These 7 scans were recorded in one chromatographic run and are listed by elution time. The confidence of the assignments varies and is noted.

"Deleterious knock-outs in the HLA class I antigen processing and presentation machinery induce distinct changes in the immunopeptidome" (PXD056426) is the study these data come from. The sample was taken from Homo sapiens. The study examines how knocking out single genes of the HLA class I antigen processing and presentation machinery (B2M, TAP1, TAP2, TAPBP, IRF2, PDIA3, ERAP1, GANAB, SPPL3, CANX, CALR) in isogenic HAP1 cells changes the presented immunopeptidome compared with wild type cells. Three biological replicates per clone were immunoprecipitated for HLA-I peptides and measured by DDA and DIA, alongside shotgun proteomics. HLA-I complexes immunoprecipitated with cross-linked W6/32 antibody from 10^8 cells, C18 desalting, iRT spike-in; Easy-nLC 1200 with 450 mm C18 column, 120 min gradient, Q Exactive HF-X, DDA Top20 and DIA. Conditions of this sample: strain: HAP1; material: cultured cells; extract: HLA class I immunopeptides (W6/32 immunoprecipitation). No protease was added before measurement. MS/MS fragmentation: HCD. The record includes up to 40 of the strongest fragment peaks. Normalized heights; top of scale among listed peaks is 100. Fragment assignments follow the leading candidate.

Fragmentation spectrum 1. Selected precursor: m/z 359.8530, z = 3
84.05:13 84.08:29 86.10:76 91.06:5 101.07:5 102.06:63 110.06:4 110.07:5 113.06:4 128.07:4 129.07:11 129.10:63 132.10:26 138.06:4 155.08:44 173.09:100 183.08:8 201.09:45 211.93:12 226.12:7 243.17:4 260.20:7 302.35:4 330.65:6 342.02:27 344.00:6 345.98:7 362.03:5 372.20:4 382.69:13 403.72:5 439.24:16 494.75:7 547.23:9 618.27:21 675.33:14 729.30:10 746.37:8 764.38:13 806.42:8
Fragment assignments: 132.10 = y1, 260.20 = y2, 806.42 = y7, 403.72 = y7^2, 439.24 = y8^2, 201.09 = b2, 243.17 = y2-17, 494.75 = y9-18^2, 183.08 = b2-18, 173.09 = a2, 101.07 = int. AG-28, 129.07 = int. AG, 372.20 = int. AGSR, 84.05 = imm(E-18), 84.08 = imm(K-17), 86.10 = imm(L/I), 102.06 = imm(E)
Call: AEAGSRMDKL
Posterior probability: 0.90

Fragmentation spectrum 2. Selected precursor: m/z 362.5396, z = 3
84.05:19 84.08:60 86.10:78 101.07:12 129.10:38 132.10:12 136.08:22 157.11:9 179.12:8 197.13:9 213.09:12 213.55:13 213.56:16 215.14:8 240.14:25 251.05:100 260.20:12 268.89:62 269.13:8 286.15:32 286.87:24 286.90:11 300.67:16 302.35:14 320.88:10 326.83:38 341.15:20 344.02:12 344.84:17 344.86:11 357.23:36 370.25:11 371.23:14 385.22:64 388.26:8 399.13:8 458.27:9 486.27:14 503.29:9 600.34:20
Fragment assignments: 132.10 = y1, 260.20 = y2, 388.26 = y3, 503.29 = y4, 600.34 = y5, 300.67 = y5^2, 286.15 = b2, 385.22 = b3, 486.27 = b4, 370.25 = y3-18, 371.23 = y3-17, 269.13 = b2-17, 357.23 = a3, 458.27 = a4, 341.15 = int. PDQ, 84.05 = imm(E-18), 84.08 = imm(K-17), 86.10 = imm(L/I), 101.07 = imm(Q)
Call: REVTPDQKL
Posterior probability: 0.99

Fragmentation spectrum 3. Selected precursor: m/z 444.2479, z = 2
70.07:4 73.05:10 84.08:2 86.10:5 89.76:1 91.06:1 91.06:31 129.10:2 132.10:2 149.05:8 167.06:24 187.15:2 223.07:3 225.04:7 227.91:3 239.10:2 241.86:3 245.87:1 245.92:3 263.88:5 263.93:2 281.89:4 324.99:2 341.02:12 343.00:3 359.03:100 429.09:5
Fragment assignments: -
Call: no reliable match

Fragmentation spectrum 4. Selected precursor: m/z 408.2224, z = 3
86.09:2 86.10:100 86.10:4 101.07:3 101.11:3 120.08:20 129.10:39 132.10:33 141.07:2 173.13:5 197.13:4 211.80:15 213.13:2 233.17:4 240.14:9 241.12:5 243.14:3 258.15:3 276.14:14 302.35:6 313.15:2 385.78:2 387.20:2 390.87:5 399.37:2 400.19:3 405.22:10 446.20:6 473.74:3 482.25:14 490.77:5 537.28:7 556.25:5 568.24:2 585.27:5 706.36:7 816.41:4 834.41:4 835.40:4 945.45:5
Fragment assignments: 132.10 = y1, 258.15 = b2, 405.22 = b3, 482.25 = b8^2, 243.14 = y2-17, 240.14 = b2-18, 241.12 = b2-17, 387.20 = b3-18, 473.74 = b8-17^2, 537.28 = b9-18^2, 101.11 = a1, 446.20 = int. SRSD, 86.10 = imm(L/I), 101.07 = imm(Q), 120.08 = imm(F)
Call: KEFLSRSDQL
Posterior probability: 0.90

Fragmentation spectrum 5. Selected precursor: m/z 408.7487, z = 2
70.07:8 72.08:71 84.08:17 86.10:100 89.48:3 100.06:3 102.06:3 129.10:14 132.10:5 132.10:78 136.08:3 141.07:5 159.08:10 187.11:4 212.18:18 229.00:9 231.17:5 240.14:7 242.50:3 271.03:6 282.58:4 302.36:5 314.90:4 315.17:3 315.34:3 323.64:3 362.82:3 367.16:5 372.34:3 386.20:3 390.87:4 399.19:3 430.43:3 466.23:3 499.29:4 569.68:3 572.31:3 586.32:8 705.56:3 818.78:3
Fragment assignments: -
Call: no confident match

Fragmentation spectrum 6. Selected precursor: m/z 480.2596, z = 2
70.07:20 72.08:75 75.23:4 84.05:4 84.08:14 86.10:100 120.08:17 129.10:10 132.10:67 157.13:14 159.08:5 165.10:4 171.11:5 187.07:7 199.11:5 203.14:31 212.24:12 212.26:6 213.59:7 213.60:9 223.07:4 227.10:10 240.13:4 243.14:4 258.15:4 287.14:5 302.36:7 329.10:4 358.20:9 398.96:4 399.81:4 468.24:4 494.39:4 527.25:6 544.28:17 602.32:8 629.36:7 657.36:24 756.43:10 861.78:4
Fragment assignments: 132.10 = y1, 358.20 = y3, 258.15 = b2, 602.32 = b6, 243.14 = y2-18, 240.13 = b2-18, 70.07 = imm(P), 84.05 = imm(E-18), 84.08 = imm(K-17), 86.10 = imm(L/I)
Call: KEGSSIPEL
Posterior probability: 0.30
Other contenders: other 0.70

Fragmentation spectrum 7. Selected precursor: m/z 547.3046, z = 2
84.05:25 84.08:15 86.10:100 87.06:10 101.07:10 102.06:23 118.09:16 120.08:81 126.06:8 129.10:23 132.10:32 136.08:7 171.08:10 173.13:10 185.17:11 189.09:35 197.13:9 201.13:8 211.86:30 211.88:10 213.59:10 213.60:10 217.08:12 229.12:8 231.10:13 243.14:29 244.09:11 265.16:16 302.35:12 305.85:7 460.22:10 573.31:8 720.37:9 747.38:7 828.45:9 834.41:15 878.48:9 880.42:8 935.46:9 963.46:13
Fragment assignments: 132.10 = y1, 231.10 = b2, 747.38 = b6, 834.41 = b7, 84.05 = imm(E-18), 84.08 = imm(K-17), 86.10 = imm(L/I), 102.06 = imm(E)
Call: TEMKKESKL
Posterior probability: 0.95